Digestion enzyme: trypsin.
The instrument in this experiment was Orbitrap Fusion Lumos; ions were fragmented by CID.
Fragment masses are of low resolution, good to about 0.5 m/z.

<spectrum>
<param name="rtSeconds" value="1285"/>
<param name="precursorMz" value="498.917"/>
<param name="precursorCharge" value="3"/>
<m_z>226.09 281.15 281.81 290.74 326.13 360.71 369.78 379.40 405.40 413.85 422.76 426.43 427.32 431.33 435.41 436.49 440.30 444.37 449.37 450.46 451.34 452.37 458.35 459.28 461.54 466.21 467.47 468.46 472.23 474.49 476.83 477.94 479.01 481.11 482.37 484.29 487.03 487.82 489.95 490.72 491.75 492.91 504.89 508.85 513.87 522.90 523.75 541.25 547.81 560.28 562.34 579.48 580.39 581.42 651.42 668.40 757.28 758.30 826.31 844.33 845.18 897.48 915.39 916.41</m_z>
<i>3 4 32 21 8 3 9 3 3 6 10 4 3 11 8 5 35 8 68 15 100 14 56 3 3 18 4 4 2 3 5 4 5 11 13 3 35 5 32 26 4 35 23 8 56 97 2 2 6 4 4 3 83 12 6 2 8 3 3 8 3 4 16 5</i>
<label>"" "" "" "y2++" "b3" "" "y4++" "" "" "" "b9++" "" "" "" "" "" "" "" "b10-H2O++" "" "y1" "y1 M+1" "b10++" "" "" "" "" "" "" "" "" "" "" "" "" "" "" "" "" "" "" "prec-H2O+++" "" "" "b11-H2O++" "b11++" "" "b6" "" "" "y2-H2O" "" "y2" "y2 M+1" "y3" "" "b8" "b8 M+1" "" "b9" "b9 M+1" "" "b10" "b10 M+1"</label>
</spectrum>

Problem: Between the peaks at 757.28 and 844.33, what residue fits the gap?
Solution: The interval measures 87.05 and matches serine (S), residue mass 87.03.

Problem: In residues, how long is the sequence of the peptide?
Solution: It has 12 residues.

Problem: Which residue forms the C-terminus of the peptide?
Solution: Lysine (K).

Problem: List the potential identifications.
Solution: SHTAGSTDSAEK[TMTpro] (confidence 0.99)

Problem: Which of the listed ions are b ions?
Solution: b3, b6, b8, b9, b10 and b11.

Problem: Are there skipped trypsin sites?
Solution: It has none.